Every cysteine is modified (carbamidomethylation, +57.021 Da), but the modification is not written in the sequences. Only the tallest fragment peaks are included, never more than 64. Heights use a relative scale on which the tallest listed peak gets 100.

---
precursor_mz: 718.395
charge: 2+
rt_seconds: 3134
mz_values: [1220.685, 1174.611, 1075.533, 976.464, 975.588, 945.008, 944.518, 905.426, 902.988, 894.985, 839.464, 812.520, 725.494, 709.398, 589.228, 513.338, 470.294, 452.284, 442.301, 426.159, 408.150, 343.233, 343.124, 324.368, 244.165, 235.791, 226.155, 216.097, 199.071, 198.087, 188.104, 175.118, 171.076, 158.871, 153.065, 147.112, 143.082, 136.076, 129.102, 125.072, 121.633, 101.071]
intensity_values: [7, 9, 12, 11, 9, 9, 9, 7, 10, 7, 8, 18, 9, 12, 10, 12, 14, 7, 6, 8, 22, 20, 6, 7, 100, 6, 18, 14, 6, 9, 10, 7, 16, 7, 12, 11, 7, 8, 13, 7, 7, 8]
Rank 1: QSGSTYSLVAVVPK
Probability correct: 0.99
Mods: none; Theoretical neutral mass: 1434.7718 Da; From protein: CENP-V/GFA domain-containing protein (ASPBRDRAFT_131017, A0A1L9UD32); Protein positions: 35-48; Residues the ladder does not order: Q1-S2, G3-T5, L8-V9
Ions assigned: 101.071 [a1], 129.102 [y1-H2O], 136.076 [Y immonium], 147.112 [y1], 188.104 [a2], 198.087 [b2-H2O], 199.071 [b2-NH3], 216.097 [b2], 226.155 [y2-H2O], 244.165 [y2], 343.124 [b4-NH3], 343.233 [y3], 442.301 [y4], 513.338 [y5], 725.494 [y7], 812.520 [y8], 905.426 [b9-H2O], 975.588 [y9], 976.464 [b10-H2O], 1075.533 [b11-H2O], 1174.611 [b12-H2O], 1220.685 [y12]

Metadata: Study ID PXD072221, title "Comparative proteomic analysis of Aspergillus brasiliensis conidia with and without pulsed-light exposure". Species sampled: Aspergillus brasiliensis CBS 101740. Proteins briefly migrated in SDS-PAGE, excised as a single band, cysteines alkylated, trypsin digested; label-free LC-MS/MS on a Q Exactive HF. Experimental condition: strain: CBS 101740; material: conidia; treatment: untreated control; dose: 0 J/cm2. Digestion enzyme: trypsin. Recorded on Q Exactive HF.